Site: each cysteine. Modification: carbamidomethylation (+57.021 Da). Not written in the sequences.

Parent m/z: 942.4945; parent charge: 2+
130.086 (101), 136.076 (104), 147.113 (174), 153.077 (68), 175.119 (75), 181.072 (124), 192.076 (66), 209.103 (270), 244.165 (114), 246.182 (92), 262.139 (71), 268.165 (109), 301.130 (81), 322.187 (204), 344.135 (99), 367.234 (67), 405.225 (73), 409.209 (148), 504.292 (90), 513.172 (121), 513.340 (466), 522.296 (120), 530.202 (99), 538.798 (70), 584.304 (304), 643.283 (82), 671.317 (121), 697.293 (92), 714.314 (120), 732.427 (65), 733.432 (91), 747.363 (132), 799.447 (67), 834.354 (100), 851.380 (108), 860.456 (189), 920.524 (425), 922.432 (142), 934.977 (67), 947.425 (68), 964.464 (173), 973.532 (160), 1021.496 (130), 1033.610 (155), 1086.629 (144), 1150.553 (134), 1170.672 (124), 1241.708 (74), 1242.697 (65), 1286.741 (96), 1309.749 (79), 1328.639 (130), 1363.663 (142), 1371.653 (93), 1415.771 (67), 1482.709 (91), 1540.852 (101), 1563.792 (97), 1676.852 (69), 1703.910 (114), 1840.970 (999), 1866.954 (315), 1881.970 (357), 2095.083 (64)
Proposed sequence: (carb)-HYADLAHLPFYPGLVK
Probability correct: 85%
Calculated mass: 1882.9730 Da
Share of listed intensity explained: 36%
Bond coverage: 10 of 15
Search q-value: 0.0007
Precursor neutral mass: 1882.974 Da
Peak assignments:
147.113 → y1
246.182 → y2
513.340 → y5
920.524 → y8
1033.610 → y9
1170.672 → y10
1241.708 → y11
1540.852 → y14
1703.910 → y15
181.072 → b1
344.135 → b2
530.202 → b4
643.283 → b5
714.314 → b6
851.380 → b7
964.464 → b8
1371.653 → b11
130.086 → y1-NH3
153.077 → a1
268.165 → int PGL
322.187 → int LAH
367.234 → int PGLV
136.076 → Y immonium

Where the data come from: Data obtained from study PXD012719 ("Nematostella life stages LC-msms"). This one is from Nematostella vectensis. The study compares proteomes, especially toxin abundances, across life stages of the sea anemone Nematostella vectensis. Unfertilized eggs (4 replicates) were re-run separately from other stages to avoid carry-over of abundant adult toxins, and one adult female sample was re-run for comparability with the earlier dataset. Proteins were subjected to digestion with trypsin. Mass spectrometer: Q Exactive. Multiply charged fragments may be listed at their singly charged m/z, since the data were charge-deconvoluted.